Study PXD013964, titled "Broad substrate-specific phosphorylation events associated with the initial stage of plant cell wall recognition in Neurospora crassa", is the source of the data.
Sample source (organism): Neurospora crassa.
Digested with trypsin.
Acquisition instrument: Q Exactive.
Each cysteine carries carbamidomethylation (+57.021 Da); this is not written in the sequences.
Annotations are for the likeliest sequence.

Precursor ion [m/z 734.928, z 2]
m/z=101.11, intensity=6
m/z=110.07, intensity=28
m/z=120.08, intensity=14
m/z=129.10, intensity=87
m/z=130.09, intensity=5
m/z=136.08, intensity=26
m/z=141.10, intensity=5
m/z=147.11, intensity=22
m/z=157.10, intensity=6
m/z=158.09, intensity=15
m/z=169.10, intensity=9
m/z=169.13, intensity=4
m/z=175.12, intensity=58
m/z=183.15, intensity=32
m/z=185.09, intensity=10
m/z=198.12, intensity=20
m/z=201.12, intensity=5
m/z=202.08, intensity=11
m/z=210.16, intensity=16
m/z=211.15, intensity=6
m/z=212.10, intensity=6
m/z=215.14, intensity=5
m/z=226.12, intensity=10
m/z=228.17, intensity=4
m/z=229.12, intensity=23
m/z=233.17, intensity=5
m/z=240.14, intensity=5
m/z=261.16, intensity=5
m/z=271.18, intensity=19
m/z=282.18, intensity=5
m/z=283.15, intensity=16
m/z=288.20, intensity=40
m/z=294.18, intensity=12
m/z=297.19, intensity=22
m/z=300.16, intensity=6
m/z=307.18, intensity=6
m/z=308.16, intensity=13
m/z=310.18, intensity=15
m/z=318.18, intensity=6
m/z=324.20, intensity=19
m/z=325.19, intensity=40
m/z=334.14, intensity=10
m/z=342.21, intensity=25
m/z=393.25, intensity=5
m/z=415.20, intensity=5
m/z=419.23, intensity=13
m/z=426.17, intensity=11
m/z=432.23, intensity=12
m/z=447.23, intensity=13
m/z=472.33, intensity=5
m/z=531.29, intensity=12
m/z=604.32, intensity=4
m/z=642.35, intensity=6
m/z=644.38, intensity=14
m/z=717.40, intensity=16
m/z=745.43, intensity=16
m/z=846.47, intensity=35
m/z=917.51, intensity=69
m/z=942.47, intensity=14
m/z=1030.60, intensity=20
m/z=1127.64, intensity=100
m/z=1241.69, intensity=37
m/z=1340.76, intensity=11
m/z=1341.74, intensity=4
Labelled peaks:
175.12: y1
432.23: y4
531.29: y5
644.38: y6
745.43: y7
846.47: y8
917.51: y9
1030.60: y10
1127.64: y11
1241.69: y12
1340.76: y13
228.17: b2
158.09: y1-NH3
415.20: y4-NH3
210.16: b2-H2O
211.15: b2-NH3
324.20: b3-H2O
325.19: b3-NH3
101.11: a1
212.10: int. NP
215.14: int. TL
282.18: int. PIA
Peptide call: KVNPIATTLVAGER - 99%
Modified residues: none
Bonds covered: 11 of 13
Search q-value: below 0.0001
Protein: Chalcone isomerase domain-containing protein (NCU01218, F5HHM6)
Organism: Neurospora crassa
Precursor neutral mass: 1467.841 Da
Order not shown by the fragments: A11-E13